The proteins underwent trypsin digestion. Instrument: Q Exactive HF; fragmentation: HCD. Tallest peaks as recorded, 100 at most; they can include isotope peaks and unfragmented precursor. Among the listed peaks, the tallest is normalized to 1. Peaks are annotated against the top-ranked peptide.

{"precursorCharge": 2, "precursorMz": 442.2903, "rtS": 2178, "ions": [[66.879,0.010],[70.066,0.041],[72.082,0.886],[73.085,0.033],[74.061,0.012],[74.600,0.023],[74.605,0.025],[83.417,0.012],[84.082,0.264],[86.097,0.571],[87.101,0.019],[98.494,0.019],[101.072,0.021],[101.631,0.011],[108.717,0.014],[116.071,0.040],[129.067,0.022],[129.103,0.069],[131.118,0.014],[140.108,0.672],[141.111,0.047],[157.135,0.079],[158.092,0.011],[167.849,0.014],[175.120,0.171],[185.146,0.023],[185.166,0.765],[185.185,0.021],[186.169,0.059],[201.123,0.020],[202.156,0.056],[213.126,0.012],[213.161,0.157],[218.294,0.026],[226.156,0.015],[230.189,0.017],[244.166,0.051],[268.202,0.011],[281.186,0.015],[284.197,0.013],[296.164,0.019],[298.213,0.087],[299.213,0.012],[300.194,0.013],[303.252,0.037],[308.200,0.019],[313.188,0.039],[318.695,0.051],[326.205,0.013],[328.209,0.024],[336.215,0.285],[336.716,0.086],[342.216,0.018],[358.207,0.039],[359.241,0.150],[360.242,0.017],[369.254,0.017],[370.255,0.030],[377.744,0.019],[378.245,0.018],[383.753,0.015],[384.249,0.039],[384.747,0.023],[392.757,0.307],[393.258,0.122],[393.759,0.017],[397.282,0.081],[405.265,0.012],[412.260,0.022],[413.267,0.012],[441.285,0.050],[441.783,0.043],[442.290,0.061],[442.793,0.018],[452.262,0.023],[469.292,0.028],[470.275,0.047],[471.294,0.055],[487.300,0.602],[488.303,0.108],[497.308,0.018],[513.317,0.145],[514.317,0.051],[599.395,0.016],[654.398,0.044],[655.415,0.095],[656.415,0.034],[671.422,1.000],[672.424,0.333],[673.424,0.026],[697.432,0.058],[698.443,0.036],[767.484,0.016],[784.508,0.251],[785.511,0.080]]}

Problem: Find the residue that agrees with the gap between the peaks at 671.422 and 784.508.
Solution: The two peaks differ by 113.086; this matches leucine or isoleucine (L/I), residue mass 113.084.

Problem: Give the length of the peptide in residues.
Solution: Its length is 7 residues.

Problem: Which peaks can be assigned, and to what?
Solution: 72.082 V immonium, 73.085 V immonium M+1, 86.097 L/I immonium, 87.101 L/I immonium M+1, 101.072 Q immonium, 158.092 y1-NH3, 175.120 y1, 185.166 a2, 186.169 a2 M+1, 213.161 b2, 284.197 b3, 298.213 int(LAI), 313.188 int(QK(prop)), 336.215 y5^2, 336.716 y5^2 M+1, 342.216 y2-NH3, 359.241 y2, 360.242 y2 M+1, 392.757 y6^2, 393.258 y6^2 M+1, 393.759 y6^2 M+2, 397.282 b4, 442.290 parent^2, 442.793 parent^2 M+1, 469.292 y3-H2O, 470.275 y3-NH3, 487.300 y3, 488.303 y3 M+1, 497.308 int(AIQK(prop)), 654.398 y5-NH3, 671.422 y5, 672.424 y5 M+1, 673.424 y5 M+2, 767.484 y6-NH3, 784.508 y6, 785.511 y6 M+1

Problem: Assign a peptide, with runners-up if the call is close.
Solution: VLAIQK(prop)R - 90%

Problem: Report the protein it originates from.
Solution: Trafficking protein particle complex subunit 9 (TRAPPC9, Q96Q05), residues 354 to 360.

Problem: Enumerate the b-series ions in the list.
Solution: b2, b3 and b4.

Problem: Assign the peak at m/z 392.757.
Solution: Peak m/z 392.757 -> y6^2: the last 6 residues (LAIQKR), charge 2+.

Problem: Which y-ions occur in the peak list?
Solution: y1, y2, y3, y5 and y6.